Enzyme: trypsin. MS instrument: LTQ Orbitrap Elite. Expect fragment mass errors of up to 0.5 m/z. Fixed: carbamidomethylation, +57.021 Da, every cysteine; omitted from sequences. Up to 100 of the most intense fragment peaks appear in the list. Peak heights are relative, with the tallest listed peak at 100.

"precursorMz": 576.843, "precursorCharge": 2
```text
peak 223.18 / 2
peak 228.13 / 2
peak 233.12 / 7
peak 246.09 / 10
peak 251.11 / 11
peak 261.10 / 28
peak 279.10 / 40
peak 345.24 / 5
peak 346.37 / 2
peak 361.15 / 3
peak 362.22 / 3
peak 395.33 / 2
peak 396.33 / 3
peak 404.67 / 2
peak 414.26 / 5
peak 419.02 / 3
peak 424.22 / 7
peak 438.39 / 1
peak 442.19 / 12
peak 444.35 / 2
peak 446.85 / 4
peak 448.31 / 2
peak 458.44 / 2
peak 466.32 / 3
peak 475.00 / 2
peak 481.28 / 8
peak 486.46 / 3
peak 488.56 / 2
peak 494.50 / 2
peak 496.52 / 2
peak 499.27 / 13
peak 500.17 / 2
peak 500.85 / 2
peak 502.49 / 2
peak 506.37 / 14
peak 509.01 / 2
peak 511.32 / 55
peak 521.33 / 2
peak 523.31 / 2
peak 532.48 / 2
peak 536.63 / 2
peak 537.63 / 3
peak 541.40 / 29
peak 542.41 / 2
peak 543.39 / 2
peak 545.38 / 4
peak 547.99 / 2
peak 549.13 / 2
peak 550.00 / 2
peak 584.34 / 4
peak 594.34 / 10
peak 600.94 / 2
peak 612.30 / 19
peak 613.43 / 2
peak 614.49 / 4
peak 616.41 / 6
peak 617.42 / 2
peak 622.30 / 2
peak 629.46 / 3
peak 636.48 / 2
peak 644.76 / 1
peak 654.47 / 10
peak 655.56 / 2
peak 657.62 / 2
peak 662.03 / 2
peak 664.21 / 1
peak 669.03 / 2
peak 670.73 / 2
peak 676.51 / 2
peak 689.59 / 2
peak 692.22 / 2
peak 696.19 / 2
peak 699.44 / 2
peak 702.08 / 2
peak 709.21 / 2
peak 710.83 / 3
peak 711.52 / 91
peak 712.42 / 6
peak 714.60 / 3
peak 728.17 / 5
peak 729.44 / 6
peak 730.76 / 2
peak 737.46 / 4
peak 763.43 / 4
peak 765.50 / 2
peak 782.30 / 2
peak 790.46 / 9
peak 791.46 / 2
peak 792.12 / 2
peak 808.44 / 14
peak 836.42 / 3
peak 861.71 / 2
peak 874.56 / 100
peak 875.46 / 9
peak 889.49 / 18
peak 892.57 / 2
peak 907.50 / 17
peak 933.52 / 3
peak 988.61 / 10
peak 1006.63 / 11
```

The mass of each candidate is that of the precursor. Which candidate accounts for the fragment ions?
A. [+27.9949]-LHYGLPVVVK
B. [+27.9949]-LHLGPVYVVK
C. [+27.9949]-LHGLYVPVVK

A
Matched b and y ions by option: 17 for A, 9 for B and 13 for C.

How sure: good, 90%
Ions assigned:
  246.09 y2 +VK
  345.24 y3 +V
  541.40 y5 +PV
  654.47 y6 +L
  711.52 y7 +G
  874.56 y8 +Y
  506.37 y9^2+ +H
  279.10 b2 +[+27.9949]-LH
  442.19 b3 +Y
  499.27 b4 +G
  612.30 b5 +L
  808.44 b7 +PV
  907.50 b8 +V
  1006.63 b9 +V
  228.13 y2-H2O
  261.10 b2-H2O
  424.22 b3-H2O
  481.28 b4-H2O
  594.34 b5-H2O
  790.46 b7-H2O
  889.49 b8-H2O
  988.61 b9-H2O
  251.11 a2
  414.26 a3
  584.34 a5
  500.17 b4 M+1
  542.41 y5 M+1
  613.43 b5 M+1
  655.56 y6 M+1
  712.42 y7 M+1
  791.46 b7-H2O M+1
  875.46 y8 M+1